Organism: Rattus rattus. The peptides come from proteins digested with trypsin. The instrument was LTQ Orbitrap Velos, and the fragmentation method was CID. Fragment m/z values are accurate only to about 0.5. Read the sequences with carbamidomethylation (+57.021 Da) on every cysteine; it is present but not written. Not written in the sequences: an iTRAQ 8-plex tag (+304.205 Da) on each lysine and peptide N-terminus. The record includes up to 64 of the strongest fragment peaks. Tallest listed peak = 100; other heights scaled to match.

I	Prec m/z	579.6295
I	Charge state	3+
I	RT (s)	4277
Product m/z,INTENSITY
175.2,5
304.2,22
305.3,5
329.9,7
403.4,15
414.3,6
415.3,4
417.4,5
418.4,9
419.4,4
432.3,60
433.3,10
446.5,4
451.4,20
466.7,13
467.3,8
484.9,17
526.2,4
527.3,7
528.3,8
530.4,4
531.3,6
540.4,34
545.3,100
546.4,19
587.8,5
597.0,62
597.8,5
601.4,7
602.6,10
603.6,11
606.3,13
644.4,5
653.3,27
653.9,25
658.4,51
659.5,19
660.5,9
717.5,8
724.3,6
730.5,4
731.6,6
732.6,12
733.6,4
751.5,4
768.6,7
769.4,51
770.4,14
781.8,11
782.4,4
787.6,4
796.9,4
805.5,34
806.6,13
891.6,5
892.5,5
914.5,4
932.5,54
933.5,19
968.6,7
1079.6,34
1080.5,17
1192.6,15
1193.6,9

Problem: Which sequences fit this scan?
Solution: EDGYYFLLQER - 99%

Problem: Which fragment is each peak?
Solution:
y1	175.2
y2	304.2
y5++	329.9
y6++	403.4
y3-H2O	414.3
y3	432.3
y3 isotope	433.3
b5++	466.7
y7++	484.9
y4-H2O	527.3
y4-NH3	528.3
b6++	540.4
y4	545.3
y4 isotope	546.4
b7-H2O++	587.8
b7++	597.0
b3	606.3
b8++	653.3
y5	658.4
y5 isotope	659.5
b9++	717.5
b4	769.4
b4 isotope	770.4
b10++	781.8
y6	805.5
y6 isotope	806.6
b5-H2O	914.5
b5	932.5
b5 isotope	933.5
y7	968.6
b6	1079.6
b6 isotope	1080.5
b7	1192.6
b7 isotope	1193.6